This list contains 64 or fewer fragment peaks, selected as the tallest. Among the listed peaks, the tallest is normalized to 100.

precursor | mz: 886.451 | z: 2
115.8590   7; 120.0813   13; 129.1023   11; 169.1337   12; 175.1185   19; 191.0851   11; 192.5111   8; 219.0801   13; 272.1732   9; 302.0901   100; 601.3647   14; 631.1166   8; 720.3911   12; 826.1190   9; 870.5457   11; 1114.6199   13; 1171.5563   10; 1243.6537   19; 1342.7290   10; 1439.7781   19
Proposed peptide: SMNPVEDEAVVAEILR (confidence 99%)
Molecular formula: C75H126N20O27S
Theoretical neutral mass: 1770.8822 Da
Share of listed intensity explained: 43%
Backbone bonds with an ion: 8 of 15
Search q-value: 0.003
Termini: one end was not made by the enzyme
Peak identities: 175.1185 y1, 1439.7781 y13, 1243.6537 y11, 601.3647 y5, 1114.6199 y10, 219.0801 b2, 720.3911 y13²⁺, 191.0851 a2, 870.5457 y8, 1342.7290 y12

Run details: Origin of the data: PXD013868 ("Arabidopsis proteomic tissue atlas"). The biological source of the sample is Arabidopsis thaliana. The sample: strain: Columbia-0; genotype: wild type. Proteins were digested with trypsin. The mass spectrometer used was Q Exactive HF, with HCD as the fragmentation method.